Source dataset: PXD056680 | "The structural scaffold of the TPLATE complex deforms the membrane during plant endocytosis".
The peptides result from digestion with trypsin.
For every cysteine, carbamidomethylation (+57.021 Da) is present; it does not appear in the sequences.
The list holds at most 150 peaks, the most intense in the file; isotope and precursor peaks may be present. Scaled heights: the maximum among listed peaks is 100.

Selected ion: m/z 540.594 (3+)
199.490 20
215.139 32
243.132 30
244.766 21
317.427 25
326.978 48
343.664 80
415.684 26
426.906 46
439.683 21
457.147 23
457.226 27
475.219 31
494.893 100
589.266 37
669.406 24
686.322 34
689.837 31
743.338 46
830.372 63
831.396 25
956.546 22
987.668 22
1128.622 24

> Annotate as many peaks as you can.
y4: 475.22
y5: 589.27
y6: 686.32
y6^2: 343.66
y7: 743.34
y8: 830.37
y8^2: 415.68
b2: 243.13
b4: 457.23
a2: 215.14

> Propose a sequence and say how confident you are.
LEVDYGLSGPNEGNR (99%)

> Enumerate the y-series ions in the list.
y4, y5, y6, y7 and y8.

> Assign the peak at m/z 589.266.
Identity of m/z 589.266: y5 - the last 5 residues (NEGNR), charge 1+.